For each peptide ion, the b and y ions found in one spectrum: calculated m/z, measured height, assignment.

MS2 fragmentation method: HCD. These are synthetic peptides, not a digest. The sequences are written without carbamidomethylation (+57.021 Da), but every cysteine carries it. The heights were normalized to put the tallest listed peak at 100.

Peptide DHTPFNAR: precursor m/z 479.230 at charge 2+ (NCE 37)
705.368   23 <y6>
604.320   84 <y5>
507.267   8 <y4>
360.199   3 <y3>
354.141   10 <b3>
302.664   3 <y5 2+>
253.093   100 <b2>
246.156   4 <y2>
226.100   1 <b4 2+>
175.119   12 <y1>

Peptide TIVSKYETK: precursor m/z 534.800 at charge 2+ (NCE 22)
922.488   4 <b8>
854.462   100 <y7>
821.440   32 <b7>
755.393   40 <y6>
692.398   2 <b6>
668.361   6 <y5>
540.266   11 <y4>
529.334   3 <b5>
484.277   7 <y8 2+>
427.735   70 <y7 2+>
401.239   4 <b4>
377.203   1 <y3>
314.207   14 <b3>
248.160   44 <y2>
215.139   70 <b2>
147.113   5 <y1>

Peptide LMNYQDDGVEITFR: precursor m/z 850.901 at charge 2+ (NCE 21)
1456.670   35 <y12>
1342.627   43 <y11>
1179.564   100 <y10>
1051.505   84 <y9>
936.479   34 <y8>
821.452   30 <y7>
794.359   29 <y13 2+>
765.324   34 <b6>
728.839   67 <y12 2+>
665.362   50 <y5>
522.238   27 <b4>
423.235   66 <y3>
359.175   60 <b3>
322.187   33 <y2>
175.119   28 <y1>

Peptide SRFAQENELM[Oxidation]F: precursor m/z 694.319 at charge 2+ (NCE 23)
1222.552   10 <b10>
1144.498   2 <y9>
1075.517   100 <b9>
962.433   46 <b8>
833.390   14 <b7>
798.334   5 <y6>
719.347   16 <b6>
669.291   4 <y5>
611.780   74 <b10 2+>
590.305   18 <b5>
555.248   5 <y4>
538.262   30 <b9 2+>
481.720   21 <b8 2+>
462.246   10 <b4>
426.206   16 <y3>
417.199   2 <b7 2+>
391.209   2 <b3>
313.122   74 <y2>
244.140   5 <b2>
166.086   9 <y1>

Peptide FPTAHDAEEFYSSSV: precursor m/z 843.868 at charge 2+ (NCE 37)
1308.553   5 <b11>
1145.490   50 <b10>
1133.463   2 <y10>
998.421   100 <b9>
869.379   32 <b8>
740.336   19 <b7>
669.299   24 <b6>
573.249   6 <b10 2+>
554.272   17 <b5>
499.714   32 <b9 2+>
435.193   6 <b8 2+>
417.213   4 <b4>
370.672   3 <b7 2+>
346.176   3 <b3>
292.150   9 <y3>
245.128   8 <b2>
205.118   71 <y2>
118.086   21 <y1>

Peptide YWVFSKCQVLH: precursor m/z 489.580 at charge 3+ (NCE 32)
1117.582   1 <y9>
1018.514   13 <y8>
871.445   30 <y7>
784.413   11 <y6>
656.331   26 <b10 2+>
656.318   26 <y5>
652.334   3 <y10 2+>
559.295   21 <y9 2+>
509.761   38 <y8 2+>
496.288   5 <y4>
449.218   2 <b3>
436.226   26 <y7 2+>
392.710   11 <y6 2+>
368.229   7 <y3>
350.150   38 <b2>
328.663   1 <y5 2+>
269.161   24 <y2>
156.077   100 <y1>

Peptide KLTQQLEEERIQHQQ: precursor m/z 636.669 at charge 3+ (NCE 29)
1437.708   2 <y11>
1309.650   3 <y10>
1196.565   4 <y9>
1067.523   2 <y8>
970.520   6 <b8>
938.480   3 <y7>
890.453   37 <y14 2+>
881.466   18 <b14 2+>
841.478   4 <b7>
833.911   69 <y13 2+>
817.436   100 <b13 2+>
809.438   12 <y6>
783.387   10 <y12 2+>
748.907   41 <b12 2+>
719.358   12 <y11 2+>
712.435   3 <b6>
684.878   5 <b11 2+>
655.328   9 <y10 2+>
653.337   2 <y5>
628.336   12 <b10 2+>
599.351   5 <b5>
598.786   5 <y9 2+>
540.253   2 <y4>
534.265   4 <y8 2+>
469.744   16 <y7 2+>
412.194   24 <y3>
405.222   2 <y6 2+>
343.234   5 <b3>
300.179   1 <b5 2+>
275.135   22 <y2>
242.186   15 <b2>
147.076   17 <y1>